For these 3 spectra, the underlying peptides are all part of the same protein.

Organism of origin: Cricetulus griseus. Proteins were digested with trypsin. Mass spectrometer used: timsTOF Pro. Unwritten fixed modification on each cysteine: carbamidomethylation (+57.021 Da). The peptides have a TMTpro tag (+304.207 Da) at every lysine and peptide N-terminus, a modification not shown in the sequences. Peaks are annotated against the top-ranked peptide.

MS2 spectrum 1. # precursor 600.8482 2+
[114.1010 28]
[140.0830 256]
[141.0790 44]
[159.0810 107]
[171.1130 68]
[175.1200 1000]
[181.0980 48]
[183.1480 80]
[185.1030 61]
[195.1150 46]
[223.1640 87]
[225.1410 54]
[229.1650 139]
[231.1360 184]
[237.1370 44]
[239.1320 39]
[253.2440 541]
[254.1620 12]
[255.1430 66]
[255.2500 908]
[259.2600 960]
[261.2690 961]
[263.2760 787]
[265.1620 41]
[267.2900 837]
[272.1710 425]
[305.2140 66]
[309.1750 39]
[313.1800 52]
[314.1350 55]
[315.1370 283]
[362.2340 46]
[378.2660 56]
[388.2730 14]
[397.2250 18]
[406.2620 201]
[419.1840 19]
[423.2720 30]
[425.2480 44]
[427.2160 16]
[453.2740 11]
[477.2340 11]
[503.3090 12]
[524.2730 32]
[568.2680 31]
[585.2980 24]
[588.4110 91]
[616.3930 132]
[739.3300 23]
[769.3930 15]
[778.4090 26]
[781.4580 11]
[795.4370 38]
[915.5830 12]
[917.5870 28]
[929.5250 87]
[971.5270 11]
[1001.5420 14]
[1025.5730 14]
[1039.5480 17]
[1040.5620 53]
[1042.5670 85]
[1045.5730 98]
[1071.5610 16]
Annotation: 175.1200 y1, 254.1620 y2-H2O, 255.1430 y2-NH3, 272.1710 y2, 305.2140 tag ion, 314.1350 int. PTD, 378.2660 a1, 406.2620 b1, 427.2160 int. LPTD, 503.3090 b2, 524.2730 int. PLPTD, 568.2680 y5-NH3, 585.2980 y5, 588.4110 a3, 616.3930 b3, 778.4090 y7-NH3, 795.4370 y7, 929.5250 b6
Peptide matches:
1. TPLPTDPR - 95%

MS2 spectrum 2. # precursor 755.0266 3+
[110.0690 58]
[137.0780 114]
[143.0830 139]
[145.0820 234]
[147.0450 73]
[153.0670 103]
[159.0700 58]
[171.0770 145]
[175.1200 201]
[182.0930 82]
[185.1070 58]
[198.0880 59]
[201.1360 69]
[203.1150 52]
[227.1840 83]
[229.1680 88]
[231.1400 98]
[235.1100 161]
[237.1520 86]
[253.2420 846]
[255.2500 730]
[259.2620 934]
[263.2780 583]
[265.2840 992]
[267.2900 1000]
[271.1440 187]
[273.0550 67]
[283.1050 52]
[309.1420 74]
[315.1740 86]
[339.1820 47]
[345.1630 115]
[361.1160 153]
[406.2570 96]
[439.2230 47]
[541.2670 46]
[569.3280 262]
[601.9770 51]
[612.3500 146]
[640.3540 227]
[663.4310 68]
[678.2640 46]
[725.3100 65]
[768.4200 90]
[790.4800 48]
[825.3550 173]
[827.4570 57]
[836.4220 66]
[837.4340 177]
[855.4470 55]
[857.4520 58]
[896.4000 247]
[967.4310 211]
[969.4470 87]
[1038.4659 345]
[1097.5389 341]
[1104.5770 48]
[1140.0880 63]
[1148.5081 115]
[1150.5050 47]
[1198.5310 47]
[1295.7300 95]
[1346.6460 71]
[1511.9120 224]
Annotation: 175.1200 y1, 406.2570 b1, 569.3280 b2, 640.3540 b3, 768.4200 b4, 825.3550 y6, 827.4570 a5, 837.4340 b5-H2O, 855.4470 b5, 896.4000 y7, 967.4310 y8, 1038.4659 y9, 1097.5389 b8, 1148.5081 y10-H2O
Peptide matches:
1. TYAQSGNAQAAATCEYPR - 99%

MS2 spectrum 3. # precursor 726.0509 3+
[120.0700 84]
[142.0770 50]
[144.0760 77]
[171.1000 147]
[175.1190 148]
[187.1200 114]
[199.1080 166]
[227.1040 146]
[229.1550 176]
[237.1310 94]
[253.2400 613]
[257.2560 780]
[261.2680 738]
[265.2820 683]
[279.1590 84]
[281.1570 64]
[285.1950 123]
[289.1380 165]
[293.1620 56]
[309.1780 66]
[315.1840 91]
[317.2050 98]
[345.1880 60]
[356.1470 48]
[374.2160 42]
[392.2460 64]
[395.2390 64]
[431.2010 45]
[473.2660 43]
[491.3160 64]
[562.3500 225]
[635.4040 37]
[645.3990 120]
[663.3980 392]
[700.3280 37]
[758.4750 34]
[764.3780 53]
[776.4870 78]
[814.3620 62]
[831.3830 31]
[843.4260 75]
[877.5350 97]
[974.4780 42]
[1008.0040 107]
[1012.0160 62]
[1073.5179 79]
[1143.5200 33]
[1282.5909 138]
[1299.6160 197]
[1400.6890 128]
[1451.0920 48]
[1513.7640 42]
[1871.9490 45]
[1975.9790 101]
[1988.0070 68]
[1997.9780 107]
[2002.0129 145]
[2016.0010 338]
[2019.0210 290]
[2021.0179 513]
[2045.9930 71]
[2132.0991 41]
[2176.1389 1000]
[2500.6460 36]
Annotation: 175.1190 y1, 279.1590 y4²⁺, 356.1470 int. PEE, 392.2460 b1, 491.3160 b2, 562.3500 b3, 635.4040 a4, 645.3990 b4-H2O, 663.3980 b4, 700.3280 y5-NH3, 758.4750 b5-H2O, 776.4870 b5, 814.3620 y6-NH3, 831.3830 y6, 843.4260 y14²⁺, 877.5350 b6, 1073.5179 y8, 1282.5909 y10-NH3, 1299.6160 y10, 1513.7640 y12, 2002.0129 b15, 2176.1389 prec
Peptide matches:
1. SVATITPEELNCERPR - 99%

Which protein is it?
Peroxidasin (Pxdn, G3HBI1).

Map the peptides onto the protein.
TYAQSGNAQAAATCEYPR (206-223), SVATITPEELNCERPR (229-244), TPLPTDPR (378-385).

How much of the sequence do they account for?
They cover 42 of 1475 residues (3%).